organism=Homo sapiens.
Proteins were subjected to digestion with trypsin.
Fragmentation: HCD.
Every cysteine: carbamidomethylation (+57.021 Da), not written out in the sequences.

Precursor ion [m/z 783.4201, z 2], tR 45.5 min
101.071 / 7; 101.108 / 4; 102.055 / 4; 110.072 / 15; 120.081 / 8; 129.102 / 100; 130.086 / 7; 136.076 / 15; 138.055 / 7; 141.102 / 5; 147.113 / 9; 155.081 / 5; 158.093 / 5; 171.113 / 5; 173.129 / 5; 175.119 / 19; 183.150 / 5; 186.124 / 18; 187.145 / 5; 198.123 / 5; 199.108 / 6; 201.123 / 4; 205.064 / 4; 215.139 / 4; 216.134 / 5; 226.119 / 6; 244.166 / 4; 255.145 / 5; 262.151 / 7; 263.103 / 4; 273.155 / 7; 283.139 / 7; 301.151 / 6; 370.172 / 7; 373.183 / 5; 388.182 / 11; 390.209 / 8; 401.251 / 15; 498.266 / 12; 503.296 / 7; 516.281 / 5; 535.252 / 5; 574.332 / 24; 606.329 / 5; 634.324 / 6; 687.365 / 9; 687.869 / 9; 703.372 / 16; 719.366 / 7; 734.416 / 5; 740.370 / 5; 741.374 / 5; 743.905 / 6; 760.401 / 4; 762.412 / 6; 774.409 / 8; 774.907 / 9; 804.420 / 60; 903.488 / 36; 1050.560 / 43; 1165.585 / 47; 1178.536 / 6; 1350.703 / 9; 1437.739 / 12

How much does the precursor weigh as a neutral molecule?
Result 1564.826 Da; calc: (m/z − 1.00728) × 2.

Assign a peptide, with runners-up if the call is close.
KSGKDFVTEALQSR (prob. 0.99)

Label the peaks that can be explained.
175.119	y1 +R
262.151	y2 +S
390.209	y3 +Q
503.296	y4 +L
574.332	y5 +A
703.372	y6 +E
804.420	y7 +T
903.488	y8 +V
1050.560	y9 +F
1165.585	y10 +D
1350.703	y12 +GK
1437.739	y13 +S
719.366	y13 2+
216.134	b2 +KS
273.155	b3 +G
401.251	b4 +K
516.281	b5 +D
762.412	b7 +FV
158.093	y1-NH3
373.183	y3-NH3
198.123	b2-H2O
199.108	b2-NH3
255.145	b3-H2O
498.266	b5-H2O
687.365	b13-H2O 2+
101.108	a1
734.416	a7
774.409	prec-H2O 2+
774.907	prec-NH3 2+
173.129	VT-CO internal
186.124	GK internal
201.123	VT internal
263.103	DF internal
301.151	GKD internal
388.182	SGKD internal
101.071	Imm-Q
102.055	Imm-E
120.081	Imm-F
687.869	b13-H2O 2+ M+1

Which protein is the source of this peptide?
Phosphomevalonate kinase (PMVK, Q15126), residues 19 to 32.

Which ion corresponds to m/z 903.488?
m/z 903.488: y8, the last 8 residues (VTEALQSR), charge 1+.